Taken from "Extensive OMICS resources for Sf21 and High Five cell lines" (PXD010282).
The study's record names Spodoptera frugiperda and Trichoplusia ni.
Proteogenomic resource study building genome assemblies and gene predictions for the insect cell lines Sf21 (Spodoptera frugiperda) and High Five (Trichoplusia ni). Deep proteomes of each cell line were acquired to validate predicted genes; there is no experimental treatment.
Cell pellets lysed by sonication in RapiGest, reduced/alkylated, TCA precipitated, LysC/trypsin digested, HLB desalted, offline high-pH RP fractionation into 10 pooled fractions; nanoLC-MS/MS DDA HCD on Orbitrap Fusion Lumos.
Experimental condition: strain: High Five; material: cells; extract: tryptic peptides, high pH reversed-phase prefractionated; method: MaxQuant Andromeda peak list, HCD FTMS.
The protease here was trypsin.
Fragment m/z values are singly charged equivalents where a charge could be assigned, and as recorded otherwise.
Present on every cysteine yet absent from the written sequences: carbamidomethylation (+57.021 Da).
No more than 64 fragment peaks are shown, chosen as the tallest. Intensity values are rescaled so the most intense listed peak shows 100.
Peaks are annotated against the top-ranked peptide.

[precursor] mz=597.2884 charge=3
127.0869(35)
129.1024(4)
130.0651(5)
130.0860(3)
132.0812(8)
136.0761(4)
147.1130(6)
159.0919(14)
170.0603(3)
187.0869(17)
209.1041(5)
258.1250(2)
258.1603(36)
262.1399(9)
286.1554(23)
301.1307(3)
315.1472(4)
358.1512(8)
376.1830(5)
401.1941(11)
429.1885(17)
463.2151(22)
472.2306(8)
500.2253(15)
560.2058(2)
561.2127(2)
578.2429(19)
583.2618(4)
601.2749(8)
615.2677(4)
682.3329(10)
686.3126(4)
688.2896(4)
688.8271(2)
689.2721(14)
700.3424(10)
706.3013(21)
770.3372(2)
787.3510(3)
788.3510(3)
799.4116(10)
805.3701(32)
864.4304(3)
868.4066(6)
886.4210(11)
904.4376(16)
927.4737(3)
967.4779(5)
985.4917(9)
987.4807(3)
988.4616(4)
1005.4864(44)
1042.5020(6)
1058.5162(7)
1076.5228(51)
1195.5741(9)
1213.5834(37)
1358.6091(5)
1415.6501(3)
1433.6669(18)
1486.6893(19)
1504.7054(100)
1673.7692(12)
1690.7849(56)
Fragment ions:
mz,ion
129.1024,y1-H2O
130.0860,y1-NH3
136.0761,imm Y
147.1130,y1
159.0919,imm W
209.1041,HA internal
258.1250,WA internal
258.1603,a2
262.1399,y2
286.1554,b2
301.1307,YH internal
315.1472,WAG internal
358.1512,GYH internal
376.1830,y3
429.1885,AGYH internal
463.2151,y4
561.2127,y5-NH3
578.2429,y5
688.2896,y6-H2O
688.8271,y12++
689.2721,y6-NH3
706.3013,y6
788.3510,y7-NH3
805.3701,y7
868.4066,b8-H2O
886.4210,b8
904.4376,y8
967.4779,b9-H2O
985.4917,b9
987.4807,y9-H2O
988.4616,y9-NH3
1005.4864,y9
1058.5162,y10-H2O
1076.5228,y10
1213.5834,y11
1415.6501,y13-H2O
1433.6669,y13
1486.6893,y14-H2O
1504.7054,y14
1673.7692,y15-NH3
1690.7849,y15
Top hit: VWAGYHATVVQDSNDK
Confidence in the match: 99%
Modified residues: none
Calculated monoisotopic mass: 1788.8431 Da
Mass error: +0.1 ppm
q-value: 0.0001
Protein match: Regulator of chromosome condensation-like (LOC113505125, A0A7E5WT37)
Taxon: Trichoplusia ni
Order taken from the database: none